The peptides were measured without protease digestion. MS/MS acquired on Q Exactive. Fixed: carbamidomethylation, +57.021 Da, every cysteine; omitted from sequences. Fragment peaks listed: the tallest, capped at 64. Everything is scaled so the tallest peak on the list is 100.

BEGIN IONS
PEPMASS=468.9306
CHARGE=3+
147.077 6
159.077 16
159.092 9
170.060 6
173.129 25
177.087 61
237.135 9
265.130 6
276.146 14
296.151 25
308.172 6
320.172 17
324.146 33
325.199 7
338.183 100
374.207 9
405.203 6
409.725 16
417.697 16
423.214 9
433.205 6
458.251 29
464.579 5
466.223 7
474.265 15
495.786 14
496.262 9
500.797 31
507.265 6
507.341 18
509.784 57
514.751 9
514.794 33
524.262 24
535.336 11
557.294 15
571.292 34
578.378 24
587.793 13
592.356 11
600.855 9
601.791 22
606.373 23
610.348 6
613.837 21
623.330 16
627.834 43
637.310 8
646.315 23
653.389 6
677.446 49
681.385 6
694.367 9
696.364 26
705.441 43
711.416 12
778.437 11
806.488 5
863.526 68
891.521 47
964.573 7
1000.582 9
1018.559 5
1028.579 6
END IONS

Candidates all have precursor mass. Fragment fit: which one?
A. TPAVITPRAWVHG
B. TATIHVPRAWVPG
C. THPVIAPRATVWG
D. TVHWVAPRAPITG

Answer: D
Totals of matched b and y ions: 0 for A, 2 for B, 0 for C and 9 for D.

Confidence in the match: 99%
What each peak is:
  159.077 y(2)-H2O
  159.092 imm(W)
  173.129 a(2)
  177.087 y(2)
  320.172 b(3)-H2O
  325.199 internal-APR
  338.183 b(3)
  423.214 internal-VHW
  474.265 b(8)++
  509.784 b(9)++
  524.262 b(4)
  535.336 internal-PRAPI
  623.330 b(5)
  694.367 b(6)
  711.416 y(7)
  1018.559 b(9)